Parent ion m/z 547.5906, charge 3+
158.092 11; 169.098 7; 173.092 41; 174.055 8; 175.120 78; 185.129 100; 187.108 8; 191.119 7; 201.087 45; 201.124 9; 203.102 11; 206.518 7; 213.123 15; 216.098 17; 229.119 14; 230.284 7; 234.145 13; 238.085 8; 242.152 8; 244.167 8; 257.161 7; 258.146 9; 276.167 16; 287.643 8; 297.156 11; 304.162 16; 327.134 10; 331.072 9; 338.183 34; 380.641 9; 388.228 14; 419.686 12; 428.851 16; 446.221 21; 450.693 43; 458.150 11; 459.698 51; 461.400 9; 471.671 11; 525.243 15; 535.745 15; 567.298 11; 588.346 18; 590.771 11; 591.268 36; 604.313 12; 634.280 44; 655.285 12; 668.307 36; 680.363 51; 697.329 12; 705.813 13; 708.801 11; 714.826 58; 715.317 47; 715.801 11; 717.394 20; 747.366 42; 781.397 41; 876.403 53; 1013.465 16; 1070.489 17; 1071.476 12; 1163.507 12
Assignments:
  175.120 y1 +R
  304.162 y2 +E
  634.280 y5 +SNE
  747.366 y6 +L
  876.403 y7 +E
  1013.465 y8 +H
  1070.489 y9 +G
  535.745 y9^2
  714.826 y12^2 +TEQ
  213.123 b2 +[Acetyl]-AV
  158.092 y1-17
  590.771 y10-18^2
  591.268 y10-17^2
  655.285 y11-18^2
  705.813 y12-18^2
  185.129 a2
Likeliest peptide: [Acetyl]-AVTEQGHELSNEER
Confidence in the match: confident
Modified residues: acetylation on the N-terminus | Calculated mass: 1639.7438 Da | Error: +3.8 ppm | Share of listed intensity explained: 39% | Backbone bonds with an ion: 8 of 13 | From protein: 14-3-3 protein beta/alpha (YWHAB, P31946) | Location: 30-43 | Neutral mass: 1639.750 Da | Order taken from the database: A1-V2, T3-Q5, S10-E12

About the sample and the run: The material is from Homo sapiens. Recorded for this sample: material: monocyte culture supernatant (secretome); method: SDS-PAGE in-gel digest, nanoLC-MS/MS Q Exactive HCD, label-free. Digestion of the proteins employed trypsin. Fragmentation used: HCD.